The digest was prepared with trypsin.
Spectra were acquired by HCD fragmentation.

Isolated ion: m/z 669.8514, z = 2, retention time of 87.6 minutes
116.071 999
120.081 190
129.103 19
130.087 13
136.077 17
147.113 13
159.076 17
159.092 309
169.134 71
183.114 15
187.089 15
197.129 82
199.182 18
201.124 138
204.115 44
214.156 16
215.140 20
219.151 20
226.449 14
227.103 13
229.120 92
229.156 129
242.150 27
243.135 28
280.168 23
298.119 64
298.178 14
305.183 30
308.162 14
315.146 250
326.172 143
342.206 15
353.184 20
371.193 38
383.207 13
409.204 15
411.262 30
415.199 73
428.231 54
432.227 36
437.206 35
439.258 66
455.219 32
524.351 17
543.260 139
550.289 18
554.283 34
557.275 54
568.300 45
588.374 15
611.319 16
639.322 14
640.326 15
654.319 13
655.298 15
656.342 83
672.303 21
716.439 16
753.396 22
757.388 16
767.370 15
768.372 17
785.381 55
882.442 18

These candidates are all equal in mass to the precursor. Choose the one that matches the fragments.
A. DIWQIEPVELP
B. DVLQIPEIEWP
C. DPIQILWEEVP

A; DIWQIEPVELP. b and y ions matched to peaks: 8 for A, 1 for B and 3 for C.

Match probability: 99%
Fragment annotation: 116.071 -> y1, 159.092 -> immonium W, 315.146 -> WQ internal, 326.172 -> EPV internal, 543.260 -> b4, 201.124 -> a2, 229.156 -> y2, 229.120 -> b2, 656.342 -> b5, 197.129 -> PV internal, 415.199 -> b3, 169.134 -> PV-CO internal, 439.258 -> y4-H2O, 785.381 -> b6, 428.231 -> IWQ internal, 557.275 -> WQIE internal, 371.193 -> QIE internal, 455.219 -> EPVE internal, 243.135 -> IE internal, 242.150 -> QI internal, 353.184 -> QIE-H2O internal, 215.140 -> IE-CO internal, 882.442 -> b7, 214.156 -> QI-CO internal, 757.388 -> a6, 767.370 -> b6-H2O, 342.206 -> VEL internal, 639.322 -> b5-NH3, 308.162 -> EPV-H2O internal, 227.103 -> EP internal